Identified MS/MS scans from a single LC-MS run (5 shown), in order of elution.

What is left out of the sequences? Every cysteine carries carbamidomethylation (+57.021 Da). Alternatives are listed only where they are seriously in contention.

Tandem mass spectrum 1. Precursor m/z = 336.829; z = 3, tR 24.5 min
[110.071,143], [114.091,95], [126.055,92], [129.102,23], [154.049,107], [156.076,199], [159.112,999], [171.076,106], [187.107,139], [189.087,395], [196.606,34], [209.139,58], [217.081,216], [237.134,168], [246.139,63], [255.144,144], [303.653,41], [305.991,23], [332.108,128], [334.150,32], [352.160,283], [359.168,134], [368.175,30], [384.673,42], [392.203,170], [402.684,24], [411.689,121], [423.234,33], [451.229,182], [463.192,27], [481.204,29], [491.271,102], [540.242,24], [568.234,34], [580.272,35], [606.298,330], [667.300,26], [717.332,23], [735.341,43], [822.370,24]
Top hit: SVSEDVHVH, 99%
Precursor neutral mass: 1007.465 Da
Peaks accounted for: y1 = 156.076, y2 = 255.144, y3 = 392.203, y3²⁺ = 196.606, y4 = 491.271, y4²⁺ = 246.139, y5 = 606.298, y5²⁺ = 303.653, y6 = 735.341, y6²⁺ = 368.175, y7 = 822.370, y7²⁺ = 411.689, b2 = 187.107, y2-H2O = 237.134, y6-H2O = 717.332, y6-H2O²⁺ = 359.168, y7-H2O²⁺ = 402.684, a2 = 159.112, internal-SE-CO = 189.087, internal-SE = 217.081, internal-SED = 332.108, internal-DVH = 352.160, internal-DVHV = 451.229, internal-EDVH = 481.204, imm. H = 110.071

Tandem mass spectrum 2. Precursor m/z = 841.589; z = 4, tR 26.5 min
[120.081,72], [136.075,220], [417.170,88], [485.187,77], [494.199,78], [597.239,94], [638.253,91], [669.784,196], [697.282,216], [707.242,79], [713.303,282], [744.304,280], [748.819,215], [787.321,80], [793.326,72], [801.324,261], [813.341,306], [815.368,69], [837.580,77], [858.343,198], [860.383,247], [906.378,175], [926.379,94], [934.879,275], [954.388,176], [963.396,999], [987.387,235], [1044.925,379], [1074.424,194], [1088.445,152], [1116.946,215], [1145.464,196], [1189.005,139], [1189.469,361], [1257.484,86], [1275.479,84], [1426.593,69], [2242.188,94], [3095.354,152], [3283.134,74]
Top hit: GSHGGGSGFGGESGGSYGGGEEASGSGGGYGGGSGKSSHS, 90%
Precursor neutral mass: 3362.327 Da
Peaks accounted for: y4 = 417.170, y10 = 860.383, y16²⁺ = 669.784, y17²⁺ = 713.303, y18²⁺ = 748.819, y19²⁺ = 813.341, y21²⁺ = 906.378, y22²⁺ = 934.879, y23²⁺ = 963.396, y24²⁺ = 1044.925, y25²⁺ = 1088.445, y26²⁺ = 1116.946, y27²⁺ = 1145.464, b8 = 597.239, b9 = 744.304, b10 = 801.324, b11 = 858.343, b12 = 987.387, b12²⁺ = 494.199, b13 = 1074.424, b16 = 1275.479, b16²⁺ = 638.253, y22-NH3²⁺ = 926.379, y23-H2O²⁺ = 954.388, b12-H2O²⁺ = 485.187, b16-H2O = 1257.484, imm. F = 120.081, imm. Y = 136.075

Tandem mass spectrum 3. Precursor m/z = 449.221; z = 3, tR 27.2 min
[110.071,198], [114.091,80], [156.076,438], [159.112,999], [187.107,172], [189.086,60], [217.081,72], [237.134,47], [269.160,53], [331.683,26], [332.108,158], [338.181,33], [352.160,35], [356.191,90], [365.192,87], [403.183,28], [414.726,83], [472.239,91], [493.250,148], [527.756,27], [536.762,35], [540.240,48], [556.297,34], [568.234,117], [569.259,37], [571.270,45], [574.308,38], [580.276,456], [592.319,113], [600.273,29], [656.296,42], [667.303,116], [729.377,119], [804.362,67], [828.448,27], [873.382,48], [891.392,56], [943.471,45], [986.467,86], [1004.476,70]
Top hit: SVSEDVHVHSLH, 99%
Precursor neutral mass: 1344.641 Da
Peaks accounted for: y1 = 156.076, y2 = 269.160, y3 = 356.191, y4 = 493.250, y5 = 592.319, y6 = 729.377, y6²⁺ = 365.192, y7 = 828.448, y7²⁺ = 414.726, y8 = 943.471, y8²⁺ = 472.239, y9²⁺ = 536.762, y10²⁺ = 580.276, b2 = 187.107, b4 = 403.183, y3-H2O = 338.181, y5-H2O = 574.308, y9-H2O²⁺ = 527.756, y10-H2O²⁺ = 571.270, a2 = 159.112, internal-SE-CO = 189.086, internal-SE = 217.081, internal-VH = 237.134, internal-SED = 332.108, internal-DVH = 352.160, imm. H = 110.071

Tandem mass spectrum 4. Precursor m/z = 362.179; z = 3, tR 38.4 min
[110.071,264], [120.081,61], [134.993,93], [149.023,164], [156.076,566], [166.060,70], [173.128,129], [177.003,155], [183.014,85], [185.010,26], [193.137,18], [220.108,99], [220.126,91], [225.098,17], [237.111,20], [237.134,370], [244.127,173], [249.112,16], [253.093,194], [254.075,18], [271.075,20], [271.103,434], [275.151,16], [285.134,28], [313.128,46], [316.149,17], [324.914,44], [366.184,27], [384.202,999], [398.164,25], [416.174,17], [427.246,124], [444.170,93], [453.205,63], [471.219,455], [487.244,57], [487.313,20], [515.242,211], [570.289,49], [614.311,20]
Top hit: VHFMVSLDH, 99%
Precursor neutral mass: 1083.515 Da
Peaks accounted for: y1 = 156.076, y2 = 271.103, y4 = 471.219, y5 = 570.289, b2 = 237.134, b3 = 384.202, b4 = 515.242, b5 = 614.311, y2-H2O = 253.093, y4-H2O = 453.205, a4 = 487.244, internal-HF = 285.134, internal-SLD = 316.149, internal-HFM = 416.174, imm. H = 110.071, imm. F = 120.081

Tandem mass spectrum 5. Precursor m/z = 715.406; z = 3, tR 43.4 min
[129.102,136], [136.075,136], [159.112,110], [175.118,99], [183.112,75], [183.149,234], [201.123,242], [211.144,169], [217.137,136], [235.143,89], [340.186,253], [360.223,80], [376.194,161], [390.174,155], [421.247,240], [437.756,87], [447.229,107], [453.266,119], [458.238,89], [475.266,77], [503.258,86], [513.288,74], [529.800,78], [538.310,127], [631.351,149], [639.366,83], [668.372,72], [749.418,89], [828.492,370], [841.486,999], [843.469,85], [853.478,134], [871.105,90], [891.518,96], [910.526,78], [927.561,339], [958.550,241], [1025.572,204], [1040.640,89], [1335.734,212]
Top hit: EVPIEIKPVNPSPLSQLQR, 90%
Precursor neutral mass: 2143.196 Da
Peaks accounted for: y1 = 175.118, y5 = 631.351, y7 = 841.486, y7²⁺ = 421.247, y9 = 1025.572, y9²⁺ = 513.288, y12 = 1335.734, y12²⁺ = 668.372, y15²⁺ = 853.478, y17²⁺ = 958.550, y17³⁺ = 639.366, a2 = 201.123, internal-PI-CO = 183.149, internal-PI = 211.144, internal-PIE = 340.186, internal-PIEI = 453.266

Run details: Biological source: Homo sapiens. Peptide fragmentation: HCD.